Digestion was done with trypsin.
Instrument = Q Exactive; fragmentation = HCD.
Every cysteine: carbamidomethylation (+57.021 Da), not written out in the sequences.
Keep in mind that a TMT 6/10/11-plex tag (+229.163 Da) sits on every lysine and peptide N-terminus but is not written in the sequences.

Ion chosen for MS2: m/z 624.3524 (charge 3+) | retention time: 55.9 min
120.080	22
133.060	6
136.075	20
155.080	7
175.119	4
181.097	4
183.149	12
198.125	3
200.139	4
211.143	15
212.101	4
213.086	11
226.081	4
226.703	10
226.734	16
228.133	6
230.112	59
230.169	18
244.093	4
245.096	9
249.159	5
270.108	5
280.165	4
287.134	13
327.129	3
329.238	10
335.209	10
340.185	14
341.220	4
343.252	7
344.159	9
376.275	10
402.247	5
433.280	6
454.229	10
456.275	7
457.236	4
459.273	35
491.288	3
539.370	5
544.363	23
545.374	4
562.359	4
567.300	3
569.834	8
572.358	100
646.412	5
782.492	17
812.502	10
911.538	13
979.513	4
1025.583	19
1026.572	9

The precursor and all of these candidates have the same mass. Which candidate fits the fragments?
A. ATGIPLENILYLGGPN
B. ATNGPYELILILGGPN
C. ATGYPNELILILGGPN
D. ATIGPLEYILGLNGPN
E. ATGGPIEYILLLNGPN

A: ATGIPLENILYLGGPN.

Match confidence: 0.99
Identified fragments: b4 = 572.36, y2 = 230.11, b3 = 459.27, a4 = 544.36, imm(Y) = 136.08, b8 = 1025.58, intact tag = 230.17, b6 = 782.49, internal IP = 211.14, internal PLE = 340.19, b7 = 911.54, y3 = 287.13, internal IP-CO = 183.15, y2-NH3 = 213.09, internal PLEN = 454.23, b8 iso1 = 1026.57, y4 = 344.16, internal GP = 155.08, internal NI = 228.13, y1 = 133.06, y3-NH3 = 270.11, b2 = 402.25, internal EN = 244.09, y2-H2O = 212.10, internal NI-CO = 200.14, y5 = 457.24, internal EN-H2O = 226.08, a4 iso1 = 545.37, internal NIL = 341.22, y4-NH3 = 327.13